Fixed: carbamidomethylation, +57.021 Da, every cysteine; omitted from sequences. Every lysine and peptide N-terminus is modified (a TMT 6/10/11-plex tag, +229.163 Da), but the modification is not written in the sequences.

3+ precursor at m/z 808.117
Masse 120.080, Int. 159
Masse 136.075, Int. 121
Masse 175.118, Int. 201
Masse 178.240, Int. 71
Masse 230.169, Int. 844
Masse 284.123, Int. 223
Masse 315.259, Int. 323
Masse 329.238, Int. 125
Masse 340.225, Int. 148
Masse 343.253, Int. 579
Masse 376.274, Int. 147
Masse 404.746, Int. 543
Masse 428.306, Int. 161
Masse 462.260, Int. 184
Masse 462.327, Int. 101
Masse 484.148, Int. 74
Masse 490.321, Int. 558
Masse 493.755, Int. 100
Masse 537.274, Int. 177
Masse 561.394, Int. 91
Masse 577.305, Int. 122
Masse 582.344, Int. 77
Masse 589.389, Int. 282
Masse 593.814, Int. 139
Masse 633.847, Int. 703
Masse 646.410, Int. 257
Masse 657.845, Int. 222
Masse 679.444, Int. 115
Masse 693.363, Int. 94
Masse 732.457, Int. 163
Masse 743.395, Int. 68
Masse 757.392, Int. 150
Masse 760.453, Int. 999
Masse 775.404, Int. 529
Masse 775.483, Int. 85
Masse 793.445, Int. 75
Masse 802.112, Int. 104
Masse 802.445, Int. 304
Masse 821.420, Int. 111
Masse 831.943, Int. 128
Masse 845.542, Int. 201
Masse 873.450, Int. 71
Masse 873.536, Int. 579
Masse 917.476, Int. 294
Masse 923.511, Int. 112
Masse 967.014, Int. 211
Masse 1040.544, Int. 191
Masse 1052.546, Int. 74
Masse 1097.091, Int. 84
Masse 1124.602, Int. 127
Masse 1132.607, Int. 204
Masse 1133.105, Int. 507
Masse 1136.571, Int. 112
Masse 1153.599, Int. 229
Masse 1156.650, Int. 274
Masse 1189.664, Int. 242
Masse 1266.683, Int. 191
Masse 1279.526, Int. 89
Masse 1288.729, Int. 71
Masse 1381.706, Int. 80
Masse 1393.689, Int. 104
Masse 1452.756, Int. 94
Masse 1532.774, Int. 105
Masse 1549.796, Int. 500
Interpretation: LFVGNLPADITEDEFKR (0.99)
Mods: only the fixed ones
Theoretical neutral mass: 2421.3310 Da
Order taken from the database: F15-K16
Fragment ions:
imm(F) 120.08
y1 175.12
whole tag 230.17
int(PAD) 284.12
a1 315.26
y3++ 340.23
b1 343.25
y4++ 404.75
y5++ 462.26
a2 462.33
b2 490.32
a3 561.39
y7++ 577.31
b3 589.39
y8++ 633.85
b4 646.41
y3 679.44
a5 732.46
b5 760.45
y11++ 775.40
p-H2O+++ 802.11
p-NH3+++ 802.45
y12++ 831.94
a6 845.54
b6 873.54
y14++ 917.48
y5 923.51
y15++ 967.01
y16++ 1040.54
y6 1052.55
b16++ 1124.60
y7-NH3 1136.57
y7 1153.60
b9 1156.65
y8 1266.68
y9 1381.71
y10 1452.76
y11-NH3 1532.77
y11 1549.80

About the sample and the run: Organism of origin: Felis catus. Experimental condition: material: kidney cortex. Protease: trypsin. Instrument = Orbitrap Fusion Lumos.